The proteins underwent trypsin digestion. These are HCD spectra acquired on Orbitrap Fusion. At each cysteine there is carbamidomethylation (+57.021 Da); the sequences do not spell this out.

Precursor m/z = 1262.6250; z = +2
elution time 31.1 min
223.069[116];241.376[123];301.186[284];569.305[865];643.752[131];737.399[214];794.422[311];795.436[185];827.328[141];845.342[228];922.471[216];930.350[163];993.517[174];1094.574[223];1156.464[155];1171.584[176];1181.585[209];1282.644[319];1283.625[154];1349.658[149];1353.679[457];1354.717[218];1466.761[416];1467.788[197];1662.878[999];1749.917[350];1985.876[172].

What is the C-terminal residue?
Lysine, symbol K.

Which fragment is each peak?
301.186: y3, 569.305: y6, 737.399: y8, 794.422: y9, 922.471: y11, 993.517: y12, 1094.574: y13, 1181.585: y14, 1282.644: y15, 1353.679: y16, 1466.761: y17, 1662.878: y19, 1749.917: y20, 1171.584: b11, 845.342: b8-NH3

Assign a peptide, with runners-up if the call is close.
TTNGTNWSPVLATSTAGAGPAPGNPGK
Posterior probability: 0.99
Other contenders: n/a

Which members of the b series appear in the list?
b11.

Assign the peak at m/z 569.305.
The peak at m/z 569.305 is the ion y6, which here means the last 6 residues (PGNPGK), charge 1+.

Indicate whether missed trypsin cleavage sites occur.
There are none.

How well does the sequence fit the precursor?
With a calculated m/z of 1262.6250, the error comes to 0.0 ppm.